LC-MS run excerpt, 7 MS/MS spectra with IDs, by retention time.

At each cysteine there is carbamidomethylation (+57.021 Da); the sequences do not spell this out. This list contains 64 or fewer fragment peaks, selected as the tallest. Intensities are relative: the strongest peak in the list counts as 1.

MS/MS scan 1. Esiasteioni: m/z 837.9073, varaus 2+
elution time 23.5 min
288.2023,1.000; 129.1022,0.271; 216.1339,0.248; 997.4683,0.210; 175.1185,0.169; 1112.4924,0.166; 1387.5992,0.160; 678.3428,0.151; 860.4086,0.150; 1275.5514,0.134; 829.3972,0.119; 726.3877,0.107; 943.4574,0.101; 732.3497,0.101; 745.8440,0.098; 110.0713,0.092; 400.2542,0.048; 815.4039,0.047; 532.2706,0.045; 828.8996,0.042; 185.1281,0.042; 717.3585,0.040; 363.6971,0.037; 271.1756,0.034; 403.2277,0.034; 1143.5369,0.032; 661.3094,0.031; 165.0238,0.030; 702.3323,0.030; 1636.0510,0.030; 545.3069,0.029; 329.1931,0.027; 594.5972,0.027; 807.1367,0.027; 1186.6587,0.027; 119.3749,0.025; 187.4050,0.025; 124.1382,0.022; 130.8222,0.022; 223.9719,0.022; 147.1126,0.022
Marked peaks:
- 175.12: y1
- 288.20: y2
- 403.23: y3
- 532.27: y4
- 661.31: y5
- 732.35: y6
- 860.41: y7
- 997.47: y8
- 1112.49: y9
- 1275.55: y10
- 702.33: y11++
- 745.84: y12++
- 185.13: b2
- 400.25: b4
- 678.34: b6
- 815.40: b7
- 943.46: b8
- 1143.54: b10
- 1387.60: b12
- 271.18: y2-NH3
- 545.31: b5-H2O
- 828.90: precursor-H2O++
- 829.40: precursor-NH3++
- 216.13: int. SK
- 110.07: imm H
Likeliest peptide: IASKYDHQAEEDLR (almost certain)

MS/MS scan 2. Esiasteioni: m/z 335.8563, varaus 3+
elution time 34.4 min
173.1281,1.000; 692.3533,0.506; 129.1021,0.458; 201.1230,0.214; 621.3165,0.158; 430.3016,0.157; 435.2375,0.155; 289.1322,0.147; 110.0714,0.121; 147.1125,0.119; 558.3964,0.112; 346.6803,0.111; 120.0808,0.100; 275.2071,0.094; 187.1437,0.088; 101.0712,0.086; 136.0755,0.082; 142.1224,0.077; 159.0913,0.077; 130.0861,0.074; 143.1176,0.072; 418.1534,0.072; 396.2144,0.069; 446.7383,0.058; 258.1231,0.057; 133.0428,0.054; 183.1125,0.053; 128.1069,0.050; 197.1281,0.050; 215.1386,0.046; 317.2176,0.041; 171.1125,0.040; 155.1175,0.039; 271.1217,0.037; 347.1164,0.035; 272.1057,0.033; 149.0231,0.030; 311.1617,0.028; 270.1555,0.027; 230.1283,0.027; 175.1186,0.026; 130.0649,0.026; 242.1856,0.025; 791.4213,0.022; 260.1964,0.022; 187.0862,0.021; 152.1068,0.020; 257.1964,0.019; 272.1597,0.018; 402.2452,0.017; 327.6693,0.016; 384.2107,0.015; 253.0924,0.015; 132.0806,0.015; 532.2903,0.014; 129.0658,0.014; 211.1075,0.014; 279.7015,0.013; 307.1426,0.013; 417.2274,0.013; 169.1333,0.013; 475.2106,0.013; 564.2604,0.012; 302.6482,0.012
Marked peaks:
- 147.11: y1
- 275.21: y2
- 435.24: y3
- 621.32: y4
- 311.16: y4++
- 692.35: y5
- 346.68: y5++
- 791.42: y6
- 396.21: y6++
- 446.74: y7++
- 215.14: b2
- 129.10: y1-H2O
- 130.09: y1-NH3
- 257.20: y2-H2O
- 417.23: y3-H2O
- 302.65: y4-NH3++
- 197.13: b2-H2O
- 187.14: a2
- 272.16: int. TVA
- 418.15: int. AWC
- 475.21: int. WCK
- 133.04: imm C(cam)
- 159.09: imm W
Likeliest peptide: ITVAWCKK (almost certain)

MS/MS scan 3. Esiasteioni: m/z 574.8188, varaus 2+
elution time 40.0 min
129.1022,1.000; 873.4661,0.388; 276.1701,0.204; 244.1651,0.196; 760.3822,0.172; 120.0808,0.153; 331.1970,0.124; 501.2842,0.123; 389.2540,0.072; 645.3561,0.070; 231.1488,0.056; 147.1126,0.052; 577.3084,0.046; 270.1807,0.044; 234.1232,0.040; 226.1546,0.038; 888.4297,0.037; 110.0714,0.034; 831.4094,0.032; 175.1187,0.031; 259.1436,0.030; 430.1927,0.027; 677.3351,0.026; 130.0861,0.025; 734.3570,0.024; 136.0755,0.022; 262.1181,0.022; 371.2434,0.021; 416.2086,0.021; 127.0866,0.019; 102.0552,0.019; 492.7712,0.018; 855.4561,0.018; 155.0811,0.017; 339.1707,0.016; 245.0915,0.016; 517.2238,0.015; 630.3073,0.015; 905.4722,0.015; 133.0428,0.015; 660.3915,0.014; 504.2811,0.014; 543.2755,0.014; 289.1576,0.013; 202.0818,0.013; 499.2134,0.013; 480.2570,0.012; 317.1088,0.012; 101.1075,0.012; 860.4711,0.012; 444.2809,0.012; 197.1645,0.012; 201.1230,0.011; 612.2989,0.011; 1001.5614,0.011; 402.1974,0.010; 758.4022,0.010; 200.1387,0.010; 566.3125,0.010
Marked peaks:
- 147.11: y1
- 244.17: y2
- 331.20: y3
- 444.28: y4
- 645.36: y6
- 760.38: y7
- 873.47: y8
- 1001.56: y9
- 501.28: y9++
- 276.17: b2
- 389.25: b3
- 504.28: b4
- 905.47: b8
- 129.10: y1-H2O
- 130.09: y1-NH3
- 226.15: y2-H2O
- 855.46: y8-H2O
- 492.77: y9-NH3++
- 259.14: b2-NH3
- 371.24: b3-H2O
- 201.12: int. IS
- 202.08: int. SN
- 317.11: int. DSN
- 402.20: int. SNIS
- 430.19: int. IDSN
- 101.11: imm K
- 120.08: imm F
Likeliest peptide: FKIDSNISPK (almost certain)

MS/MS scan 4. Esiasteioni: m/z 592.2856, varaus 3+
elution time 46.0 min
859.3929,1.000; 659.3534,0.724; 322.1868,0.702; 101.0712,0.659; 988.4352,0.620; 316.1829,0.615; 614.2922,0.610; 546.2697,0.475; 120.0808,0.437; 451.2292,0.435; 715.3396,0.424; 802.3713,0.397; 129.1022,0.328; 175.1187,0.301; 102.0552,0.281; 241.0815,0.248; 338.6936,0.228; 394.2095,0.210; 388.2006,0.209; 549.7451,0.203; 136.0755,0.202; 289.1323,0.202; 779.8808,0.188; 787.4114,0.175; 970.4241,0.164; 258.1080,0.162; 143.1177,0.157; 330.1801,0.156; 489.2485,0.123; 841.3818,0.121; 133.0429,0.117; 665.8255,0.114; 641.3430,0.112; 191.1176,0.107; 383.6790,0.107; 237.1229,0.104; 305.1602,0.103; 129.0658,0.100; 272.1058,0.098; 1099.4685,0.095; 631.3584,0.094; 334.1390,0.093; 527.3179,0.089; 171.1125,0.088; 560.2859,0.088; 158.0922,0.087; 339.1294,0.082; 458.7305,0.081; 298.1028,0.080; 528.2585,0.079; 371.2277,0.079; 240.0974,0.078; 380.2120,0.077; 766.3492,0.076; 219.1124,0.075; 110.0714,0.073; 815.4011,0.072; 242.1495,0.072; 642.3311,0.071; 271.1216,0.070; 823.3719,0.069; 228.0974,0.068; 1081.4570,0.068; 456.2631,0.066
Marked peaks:
- 175.12: y1
- 322.19: y2
- 451.23: y3
- 614.29: y4
- 715.34: y5
- 802.37: y6
- 859.39: y7
- 988.44: y8
- 289.13: b2
- 388.20: b3
- 489.25: b4
- 546.27: b5
- 659.35: b6
- 330.18: b6++
- 787.41: b7
- 394.21: b7++
- 458.73: b8++
- 158.09: y1-NH3
- 305.16: y2-NH3
- 841.38: y7-H2O
- 970.42: y8-H2O
- 1099.47: y9-NH3
- 549.75: y9-H2O++
- 271.12: b2-H2O
- 272.11: b2-NH3
- 528.26: b5-H2O
- 641.34: b6-H2O
- 642.33: b6-NH3
- 133.04: a1
- 631.36: a6
- 143.12: int. GL-CO
- 171.11: int. GL
- 240.10: int. QE-H2O
- 242.15: int. LQ
- 258.11: int. QE
- 371.23: int. VTGL
- 101.07: imm Q
- 102.06: imm E
- 120.08: imm F
- 136.08: imm Y
Likeliest peptide: CKVTGLQEGSTYEFR (almost certain)

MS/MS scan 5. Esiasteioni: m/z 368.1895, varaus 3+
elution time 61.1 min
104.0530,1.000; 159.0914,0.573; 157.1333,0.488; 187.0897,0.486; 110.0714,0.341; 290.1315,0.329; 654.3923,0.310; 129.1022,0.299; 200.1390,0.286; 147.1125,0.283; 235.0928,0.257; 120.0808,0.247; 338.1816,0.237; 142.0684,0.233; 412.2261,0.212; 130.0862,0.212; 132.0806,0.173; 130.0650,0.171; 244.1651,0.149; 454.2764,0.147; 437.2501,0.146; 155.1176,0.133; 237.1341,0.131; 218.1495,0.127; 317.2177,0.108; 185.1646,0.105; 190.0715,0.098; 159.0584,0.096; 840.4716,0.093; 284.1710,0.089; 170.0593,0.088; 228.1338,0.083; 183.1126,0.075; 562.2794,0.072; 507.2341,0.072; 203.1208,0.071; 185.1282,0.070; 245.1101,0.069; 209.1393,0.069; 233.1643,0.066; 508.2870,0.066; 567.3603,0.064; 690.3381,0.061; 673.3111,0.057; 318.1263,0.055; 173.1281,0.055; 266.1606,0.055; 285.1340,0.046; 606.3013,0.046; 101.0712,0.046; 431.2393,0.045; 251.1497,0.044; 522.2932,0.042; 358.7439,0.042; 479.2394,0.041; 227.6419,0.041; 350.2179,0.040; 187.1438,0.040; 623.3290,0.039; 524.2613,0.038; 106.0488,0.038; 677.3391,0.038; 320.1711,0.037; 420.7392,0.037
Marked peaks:
- 147.11: y1
- 218.15: y2
- 317.22: y3
- 454.28: y4
- 227.64: y4++
- 567.36: y5
- 654.39: y6
- 840.47: y7
- 420.74: y7++
- 129.10: y1-H2O
- 130.09: y1-NH3
- 200.14: y2-H2O
- 437.25: y4-NH3
- 412.23: y7-NH3++
- 235.09: a2
- 209.14: int. HV-CO
- 237.13: int. HV
- 251.15: int. IH
- 290.13: int. MW-CO
- 318.13: int. MW
- 320.17: int. SIH-H2O
- 338.18: int. SIH
- 350.22: int. IHV
- 524.26: int. WSIH
- 104.05: imm M
- 110.07: imm H
- 159.09: imm W
Likeliest peptide: MMWSIHVAK (almost certain)

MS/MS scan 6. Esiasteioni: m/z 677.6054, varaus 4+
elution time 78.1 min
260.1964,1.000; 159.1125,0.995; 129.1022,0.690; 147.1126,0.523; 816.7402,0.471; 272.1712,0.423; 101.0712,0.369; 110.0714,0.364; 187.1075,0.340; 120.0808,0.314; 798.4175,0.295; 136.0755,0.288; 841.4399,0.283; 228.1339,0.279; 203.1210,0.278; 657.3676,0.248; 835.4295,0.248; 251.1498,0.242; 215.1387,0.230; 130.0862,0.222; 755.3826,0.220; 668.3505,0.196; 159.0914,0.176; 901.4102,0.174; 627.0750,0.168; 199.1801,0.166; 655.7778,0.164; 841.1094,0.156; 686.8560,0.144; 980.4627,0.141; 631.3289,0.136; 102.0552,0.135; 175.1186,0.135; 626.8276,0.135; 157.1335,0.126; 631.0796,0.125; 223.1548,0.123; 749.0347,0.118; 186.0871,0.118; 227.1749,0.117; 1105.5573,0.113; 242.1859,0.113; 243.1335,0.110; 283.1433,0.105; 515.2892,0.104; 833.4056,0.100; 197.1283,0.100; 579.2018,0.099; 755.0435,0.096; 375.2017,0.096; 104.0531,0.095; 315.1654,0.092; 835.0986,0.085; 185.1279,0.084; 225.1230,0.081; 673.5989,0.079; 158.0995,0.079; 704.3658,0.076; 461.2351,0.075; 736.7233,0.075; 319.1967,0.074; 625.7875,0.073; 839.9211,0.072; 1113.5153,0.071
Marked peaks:
- 147.11: y1
- 260.20: y2
- 515.29: y9++
- 686.86: y12++
- 755.38: y13++
- 736.72: y19+++
- 798.42: y21+++
- 841.11: y22+++
- 631.08: y22++++
- 187.11: b2
- 315.17: b3
- 668.35: b12++
- 839.92: b15++
- 816.74: b22+++
- 129.10: y1-H2O
- 130.09: y1-NH3
- 242.19: y2-H2O
- 159.11: a2
- 101.07: imm Q
- 102.06: imm E
- 110.07: imm H
- 631.33: y22++++ M+1
- 841.44: y22+++ M+1
Likeliest peptide: SVQGQLKDTQLHLDDALRGQEDLK (highly likely)

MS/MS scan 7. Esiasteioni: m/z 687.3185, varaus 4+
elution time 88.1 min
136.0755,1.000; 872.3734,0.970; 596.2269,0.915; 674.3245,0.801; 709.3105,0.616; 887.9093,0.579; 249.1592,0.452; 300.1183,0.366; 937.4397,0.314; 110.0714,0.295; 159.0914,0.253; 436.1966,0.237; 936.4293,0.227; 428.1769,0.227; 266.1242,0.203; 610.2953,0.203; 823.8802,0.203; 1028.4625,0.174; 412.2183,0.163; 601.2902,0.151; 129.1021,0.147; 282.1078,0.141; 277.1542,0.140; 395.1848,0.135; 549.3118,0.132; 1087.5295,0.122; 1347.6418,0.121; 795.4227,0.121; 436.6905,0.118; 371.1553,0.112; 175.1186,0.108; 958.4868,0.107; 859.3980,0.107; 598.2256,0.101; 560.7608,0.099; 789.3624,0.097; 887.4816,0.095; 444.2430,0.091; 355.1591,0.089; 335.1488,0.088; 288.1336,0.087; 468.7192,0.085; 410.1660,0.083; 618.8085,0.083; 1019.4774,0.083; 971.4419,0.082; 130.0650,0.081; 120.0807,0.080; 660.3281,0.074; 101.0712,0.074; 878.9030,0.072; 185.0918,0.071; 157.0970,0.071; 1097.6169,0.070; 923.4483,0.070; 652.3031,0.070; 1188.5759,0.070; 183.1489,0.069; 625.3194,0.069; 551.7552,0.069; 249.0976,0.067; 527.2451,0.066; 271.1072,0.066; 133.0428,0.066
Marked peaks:
- 175.12: y1
- 335.15: y2
- 436.20: y3
- 596.23: y4
- 709.31: y5
- 355.16: y5++
- 872.37: y6
- 436.69: y6++
- 971.44: y7
- 1028.46: y8
- 266.12: b2
- 652.30: b6
- 789.36: b7
- 395.18: b7++
- 936.43: b8
- 468.72: b8++
- 560.76: b10++
- 610.30: b11++
- 1347.64: b12
- 674.32: b12++
- 823.88: b15++
- 859.40: b16++
- 887.91: b17++
- 937.44: b18++
- 428.18: y6-NH3++
- 249.10: b2-NH3
- 551.76: b10-H2O++
- 601.29: b11-H2O++
- 878.90: b17-H2O++
- 129.10: int. GV-CO
- 157.10: int. GV
- 185.09: int. PS
- 249.16: int. YI-CO
- 277.15: int. YI
- 282.11: int. PSD-H2O
- 300.12: int. PSD
- 371.16: int. PSDA
- 412.22: int. PSVQ
- 527.25: int. PSDAGV
- 101.07: imm Q
- 110.07: imm H
- 120.08: imm F
- 133.04: imm C(cam)
- 136.08: imm Y
Likeliest peptide: HQGSELHFPSVQPSDAGVYICTCR as its M+1 isotope (highly likely)

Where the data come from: Organism: Homo sapiens. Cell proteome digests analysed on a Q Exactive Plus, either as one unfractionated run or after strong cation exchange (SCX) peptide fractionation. Conditions of this sample: method: strong cation exchange fractionation; extract: strong cation exchange peptide fraction; fraction: SCX fraction X. Digestion of the proteins employed trypsin. Acquired with HCD fragmentation.